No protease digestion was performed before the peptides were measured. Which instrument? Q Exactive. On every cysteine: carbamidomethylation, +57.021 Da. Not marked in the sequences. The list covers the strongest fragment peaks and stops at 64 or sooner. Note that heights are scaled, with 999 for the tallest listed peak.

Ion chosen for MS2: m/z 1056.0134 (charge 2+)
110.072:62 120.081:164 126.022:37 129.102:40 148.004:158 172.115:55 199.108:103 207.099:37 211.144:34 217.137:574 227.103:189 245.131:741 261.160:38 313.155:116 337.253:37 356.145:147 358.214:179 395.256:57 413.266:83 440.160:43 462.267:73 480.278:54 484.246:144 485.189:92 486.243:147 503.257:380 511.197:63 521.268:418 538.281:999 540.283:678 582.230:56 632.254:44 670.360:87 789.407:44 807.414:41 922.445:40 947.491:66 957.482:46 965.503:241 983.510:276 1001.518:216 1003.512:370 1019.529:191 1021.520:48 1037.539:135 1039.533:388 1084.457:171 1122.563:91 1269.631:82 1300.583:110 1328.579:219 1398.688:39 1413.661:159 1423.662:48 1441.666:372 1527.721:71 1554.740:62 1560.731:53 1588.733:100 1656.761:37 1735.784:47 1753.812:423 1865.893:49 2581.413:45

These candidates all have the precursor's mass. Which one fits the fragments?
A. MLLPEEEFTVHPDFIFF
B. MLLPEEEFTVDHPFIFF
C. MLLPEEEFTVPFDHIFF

B fits best. For the b and y ions, the match counts are 11 for A, 14 for B and 11 for C.

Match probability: 0.99
Explained peaks:
imm. H: 110.07
imm. F: 120.08
a2: 217.14
b2: 245.13
y2: 313.16
int PEE: 356.15
b3: 358.21
int PEEE: 485.19
int PEEEF: 632.25
y5: 670.36
y6: 807.41
y7: 922.45
y8-H2O: 1003.51
y8: 1021.52
y9: 1122.56
y10: 1269.63
y11: 1398.69
b12-H2O: 1423.66
b12: 1441.67
y12: 1527.72
y13: 1656.76
y14-H2O: 1735.78
y14: 1753.81